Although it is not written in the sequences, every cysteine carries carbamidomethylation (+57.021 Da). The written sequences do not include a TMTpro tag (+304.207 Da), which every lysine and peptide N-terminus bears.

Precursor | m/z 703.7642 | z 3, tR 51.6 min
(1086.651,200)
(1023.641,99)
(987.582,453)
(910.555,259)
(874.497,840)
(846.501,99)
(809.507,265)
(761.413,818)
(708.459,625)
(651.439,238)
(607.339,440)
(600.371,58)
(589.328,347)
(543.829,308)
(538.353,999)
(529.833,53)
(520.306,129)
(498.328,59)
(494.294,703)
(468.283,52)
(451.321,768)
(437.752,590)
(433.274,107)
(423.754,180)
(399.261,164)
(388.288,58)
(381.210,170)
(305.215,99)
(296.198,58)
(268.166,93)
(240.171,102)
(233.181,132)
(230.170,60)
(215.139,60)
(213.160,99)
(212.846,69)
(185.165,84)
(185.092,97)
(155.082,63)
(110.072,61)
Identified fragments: 451.321 y1 +K | 538.353 y2 +S | 651.439 y3 +L | 708.459 y4 +G | 809.507 y5 +T | 910.555 y6 +T | 1023.641 y7 +L | 433.274 b2 +GA | 520.306 b3 +S | 607.339 b4 +S | 761.413 b6 +PG | 874.497 b7 +I | 987.582 b8 +L | 1086.651 b9 +V | 589.328 b4-H2O | 846.501 a7 | 155.082 int PG | 185.092 int SP | 185.165 int LV-CO | 213.160 int LV | 215.139 int LT | 268.166 int PGI | 305.215 intact tag
Top hit: GASSPGILVLTTGLSK
Confidence: 0.99
Modified residues: only the fixed ones
Calculated mass: 2108.2702 Da
Precursor error: +0.3 ppm
Explained intensity: 72%
Bond coverage: 13 of 15
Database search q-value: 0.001
Species: Homo sapiens
Neutral mass: 2108.271 Da

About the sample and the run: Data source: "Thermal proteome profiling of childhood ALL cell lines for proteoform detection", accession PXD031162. The origin of the sample is Homo sapiens. Recorded for this sample: material: cells; health: childhood B cell precursor acute lymphoblastic leukemia; extract: soluble protein after heat treatment; fraction: 57. The proteins underwent trypsin digestion. Which instrument and fragmentation? Q Exactive HF and HCD.